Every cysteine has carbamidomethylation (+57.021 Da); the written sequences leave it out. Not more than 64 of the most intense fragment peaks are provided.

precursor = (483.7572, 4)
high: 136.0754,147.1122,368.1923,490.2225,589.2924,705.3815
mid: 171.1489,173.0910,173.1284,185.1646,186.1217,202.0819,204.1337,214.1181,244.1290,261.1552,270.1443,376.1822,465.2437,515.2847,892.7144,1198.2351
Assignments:
  147.11 y1 +K
  261.16 y2 +N
  376.18 y3 +D
  490.22 y4 +N
  589.29 y5 +V
  705.38 b6
  515.28 b9²⁺ +PIN
  244.13 y2-NH3
  185.16 a2
  186.12 int. VN-CO
  202.08 int. NS
  214.12 int. VN
Proposed sequence: LVHAHFPINSNIVNDNK, 90%
Molecular formula: C86H134N26O25 | Calculated mass: 1931.0013 Da | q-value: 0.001 | Protein: 60S ribosomal protein L6, putative (PBANKA_1338300, A0A509AQA3) | Neutral mass: 1931.000 Da | Order taken from the database: L1-F6, P7-N9, S10-I12

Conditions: The peptides come from proteins digested with trypsin. Measured on Q Exactive Plus.